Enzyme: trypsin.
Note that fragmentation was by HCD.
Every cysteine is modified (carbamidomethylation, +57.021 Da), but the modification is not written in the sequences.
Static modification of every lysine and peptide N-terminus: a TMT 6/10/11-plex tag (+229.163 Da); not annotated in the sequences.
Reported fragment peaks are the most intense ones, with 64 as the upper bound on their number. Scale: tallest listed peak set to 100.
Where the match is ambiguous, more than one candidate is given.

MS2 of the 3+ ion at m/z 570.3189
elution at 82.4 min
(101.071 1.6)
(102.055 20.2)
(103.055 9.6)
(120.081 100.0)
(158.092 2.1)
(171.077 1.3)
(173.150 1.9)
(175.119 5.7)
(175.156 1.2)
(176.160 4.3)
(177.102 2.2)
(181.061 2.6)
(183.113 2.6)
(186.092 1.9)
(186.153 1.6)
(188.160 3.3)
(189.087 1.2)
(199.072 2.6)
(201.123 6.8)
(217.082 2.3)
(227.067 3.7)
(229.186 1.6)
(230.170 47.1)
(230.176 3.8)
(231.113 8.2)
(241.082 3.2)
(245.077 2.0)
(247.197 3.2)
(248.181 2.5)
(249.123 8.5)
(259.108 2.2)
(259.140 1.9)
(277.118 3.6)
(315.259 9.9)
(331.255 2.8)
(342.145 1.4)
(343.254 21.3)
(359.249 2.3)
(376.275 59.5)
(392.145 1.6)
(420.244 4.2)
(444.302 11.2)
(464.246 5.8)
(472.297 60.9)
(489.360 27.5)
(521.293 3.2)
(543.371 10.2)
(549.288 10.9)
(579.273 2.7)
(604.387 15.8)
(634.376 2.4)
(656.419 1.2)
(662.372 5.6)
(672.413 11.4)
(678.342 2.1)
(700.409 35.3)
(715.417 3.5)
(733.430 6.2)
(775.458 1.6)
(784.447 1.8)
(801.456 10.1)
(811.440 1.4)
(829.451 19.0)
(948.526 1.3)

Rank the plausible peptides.
LEVEEFEDIK
Confidence: 99%

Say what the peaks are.
y1	376.28
y2	489.36
y3	604.39
y4	733.43
b1	343.25
b2	472.30
b4	700.41
b5	829.45
y1-NH3	359.25
y4-H2O	715.42
b5-H2O	811.44
a1	315.26
a2	444.30
a3	543.37
a4	672.41
a5	801.46
ED-CO internal	217.08
ED-H2O internal	227.07
ED internal	245.08
EF-CO internal	249.12
EF-H2O internal	259.11
EF internal	277.12
FED internal	392.15
Imm-E	102.06
Imm-F	120.08
intact tag	230.17